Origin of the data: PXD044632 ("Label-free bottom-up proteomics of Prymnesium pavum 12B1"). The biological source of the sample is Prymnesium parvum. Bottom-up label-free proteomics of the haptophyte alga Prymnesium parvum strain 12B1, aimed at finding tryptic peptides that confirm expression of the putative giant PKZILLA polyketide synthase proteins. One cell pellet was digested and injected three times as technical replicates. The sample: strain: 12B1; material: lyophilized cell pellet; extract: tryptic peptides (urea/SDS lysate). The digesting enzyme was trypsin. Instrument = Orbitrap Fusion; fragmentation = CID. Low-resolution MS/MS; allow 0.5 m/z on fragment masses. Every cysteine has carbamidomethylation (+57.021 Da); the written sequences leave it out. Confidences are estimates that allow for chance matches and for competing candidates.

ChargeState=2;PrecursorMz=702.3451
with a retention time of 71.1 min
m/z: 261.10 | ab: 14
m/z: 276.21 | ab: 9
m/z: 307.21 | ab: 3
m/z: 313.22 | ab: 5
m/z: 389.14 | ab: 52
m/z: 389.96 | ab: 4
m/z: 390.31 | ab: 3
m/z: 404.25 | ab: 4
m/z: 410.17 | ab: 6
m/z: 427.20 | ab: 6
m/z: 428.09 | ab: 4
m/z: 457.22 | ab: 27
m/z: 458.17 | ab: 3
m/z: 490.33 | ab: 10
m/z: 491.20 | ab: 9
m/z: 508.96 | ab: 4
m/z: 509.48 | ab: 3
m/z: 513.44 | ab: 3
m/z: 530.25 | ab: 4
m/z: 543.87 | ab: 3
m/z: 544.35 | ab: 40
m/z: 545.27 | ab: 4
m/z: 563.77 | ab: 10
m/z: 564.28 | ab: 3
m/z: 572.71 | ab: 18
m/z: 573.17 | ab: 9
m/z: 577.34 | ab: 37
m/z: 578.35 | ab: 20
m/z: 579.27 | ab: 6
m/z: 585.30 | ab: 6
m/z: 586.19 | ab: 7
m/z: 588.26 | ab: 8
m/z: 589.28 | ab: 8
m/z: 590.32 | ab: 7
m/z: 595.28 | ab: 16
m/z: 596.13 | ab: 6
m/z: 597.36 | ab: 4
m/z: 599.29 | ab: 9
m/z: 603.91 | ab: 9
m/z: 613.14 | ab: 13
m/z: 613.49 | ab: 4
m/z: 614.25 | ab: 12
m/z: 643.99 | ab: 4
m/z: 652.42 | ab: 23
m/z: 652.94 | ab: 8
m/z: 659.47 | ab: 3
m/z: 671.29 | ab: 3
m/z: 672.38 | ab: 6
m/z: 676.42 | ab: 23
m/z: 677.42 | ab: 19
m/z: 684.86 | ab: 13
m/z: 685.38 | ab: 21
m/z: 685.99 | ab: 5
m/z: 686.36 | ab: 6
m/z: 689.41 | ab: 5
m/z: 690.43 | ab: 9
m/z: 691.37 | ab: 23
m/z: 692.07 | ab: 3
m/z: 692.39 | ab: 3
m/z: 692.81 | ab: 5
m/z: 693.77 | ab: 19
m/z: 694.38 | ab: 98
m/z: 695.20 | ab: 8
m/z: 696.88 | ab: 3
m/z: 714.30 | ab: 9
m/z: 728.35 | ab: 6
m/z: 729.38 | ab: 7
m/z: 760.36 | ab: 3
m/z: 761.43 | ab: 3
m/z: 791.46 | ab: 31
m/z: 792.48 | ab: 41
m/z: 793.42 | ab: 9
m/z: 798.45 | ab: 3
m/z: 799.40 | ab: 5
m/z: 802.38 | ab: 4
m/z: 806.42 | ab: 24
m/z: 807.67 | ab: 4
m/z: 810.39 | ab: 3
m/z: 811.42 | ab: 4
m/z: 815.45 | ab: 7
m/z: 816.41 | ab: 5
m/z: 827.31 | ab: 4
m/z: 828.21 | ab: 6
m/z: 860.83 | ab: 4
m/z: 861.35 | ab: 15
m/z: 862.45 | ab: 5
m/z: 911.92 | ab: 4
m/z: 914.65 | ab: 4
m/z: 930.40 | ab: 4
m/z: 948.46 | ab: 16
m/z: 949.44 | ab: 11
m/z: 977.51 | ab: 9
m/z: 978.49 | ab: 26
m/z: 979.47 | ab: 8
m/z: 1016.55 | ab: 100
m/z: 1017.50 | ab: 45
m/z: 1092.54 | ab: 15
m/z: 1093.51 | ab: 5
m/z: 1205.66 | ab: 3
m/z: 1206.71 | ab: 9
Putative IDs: {"TPNNWDVSTITR": "99%"}
Modifications: none | Calculated mass: 1402.6841 Da | Precursor neutral mass: 1402.676 Da
What each peak is: 276.21 is y_2; 313.22 is b_3; 389.14 is y_3; 389.96 is y_3 isotope; 410.17 is b_4-NH3; 427.20 is b_4; 490.33 is y_4; 577.34 is y_5; 585.30 is a_5; 595.28 is b_5-H2O; 613.14 is b_5; 659.47 is y_6-NH3; 676.42 is y_6; 728.35 is b_6; 791.46 is y_7; 810.39 is b_7-NH3; 827.31 is b_7; 977.51 is y_8; 1205.66 is y_10